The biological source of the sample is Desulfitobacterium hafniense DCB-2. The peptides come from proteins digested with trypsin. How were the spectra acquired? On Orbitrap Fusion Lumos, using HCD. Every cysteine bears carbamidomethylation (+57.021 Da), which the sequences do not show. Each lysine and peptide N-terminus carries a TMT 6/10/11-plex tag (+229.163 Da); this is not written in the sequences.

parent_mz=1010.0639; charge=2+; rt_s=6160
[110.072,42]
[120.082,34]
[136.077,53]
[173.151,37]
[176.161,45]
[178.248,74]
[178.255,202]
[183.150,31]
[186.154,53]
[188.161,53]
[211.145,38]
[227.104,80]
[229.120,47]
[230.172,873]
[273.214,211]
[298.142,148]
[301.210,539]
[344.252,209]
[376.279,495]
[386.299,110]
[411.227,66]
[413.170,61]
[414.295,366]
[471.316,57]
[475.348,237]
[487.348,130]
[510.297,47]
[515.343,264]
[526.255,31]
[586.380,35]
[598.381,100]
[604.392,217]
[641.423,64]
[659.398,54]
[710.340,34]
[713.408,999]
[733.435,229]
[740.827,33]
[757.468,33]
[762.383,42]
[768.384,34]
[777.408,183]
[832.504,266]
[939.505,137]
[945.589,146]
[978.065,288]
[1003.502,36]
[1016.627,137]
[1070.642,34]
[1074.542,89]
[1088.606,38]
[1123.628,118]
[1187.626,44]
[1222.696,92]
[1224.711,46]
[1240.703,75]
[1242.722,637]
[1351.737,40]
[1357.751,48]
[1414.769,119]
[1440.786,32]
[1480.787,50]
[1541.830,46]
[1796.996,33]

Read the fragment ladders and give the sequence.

Neutral mass 2018.113 Da (precursor m/z 1010.0639, 2+).

y series from the C-terminal end, starting value H2O + H+ (19.018):
y1 376.279: +357.261 = K(+229.16)
y2 475.348: +99.069 = V
y3 604.392: +129.044 = E
y4 733.435: +129.043 = E
y5 832.504: +99.069 = V
y6 945.589: +113.085 = L/I
y7 1016.627: +71.038 = A
y9 1242.722: +226.095 = a gap that fits E + P (order open)
y10 1357.751: +115.029 = D
Subtract the last y ion from the whole peptide (MH+): 661.37 = an unassigned stretch

b ladder, starting at 1.007 for a proton, read from the N-terminus:
b1 301.210: +300.203 = A with the terminal +229.16
b2 414.295: +113.085 = L/I
b3 515.343: +101.048 = T
b5 777.408: +262.065 = a gap that fits D + M(+15.99), or M + M (order open)
b7 1003.502: +226.094 = a gap that fits E + P (order open)
b8 1074.542: +71.040 = A
b9 1187.626: +113.084 = L/I

Given the precursor mass, the b ion at 515.343 and the y ion at 1357.751 break bonds that are 147.03 apart: M(+15.99)

These steps get as far as ALTM[Oxidation]D[226.094]ALVEEVK, leaving the gaps open. Each L may be isoleucine.

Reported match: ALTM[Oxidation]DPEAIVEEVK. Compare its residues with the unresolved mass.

226.094 Da is PE, whose residues add up to 226.095.
Total: 2018.101 Da calculated, 2018.113 Da from the precursor.

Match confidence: near certain
Peak labels: internal PE = 227.104; internal VE = 229.120; tag ion = 230.172; a1 = 273.214; internal PEA = 298.142; b1 = 301.210; y1 = 376.279; a2 = 386.299; internal PEAI = 411.227; internal DPEA = 413.170; b2 = 414.295; y2 = 475.348; a3 = 487.348; internal PEAIV = 510.297; b3 = 515.343; y3-H2O = 586.380; b4-CH4SO = 598.381; y3 = 604.392; b5-CH4SO = 713.408; y4 = 733.435; b5 = 777.408; y5 = 832.504; b7-CH4SO = 939.505; y6 = 945.589; precursor-CH4SO^2 = 978.065; b7 = 1003.502; y7 = 1016.627; b8 = 1074.542; b9-CH4SO = 1123.628; b9 = 1187.626; b10-CH4SO = 1222.696; y9-H2O = 1224.711; y9 = 1242.722; b11-CH4SO = 1351.737; y10 = 1357.751; y11-CH4SO = 1440.786; b12-CH4SO = 1480.787; y12-CH4SO = 1541.830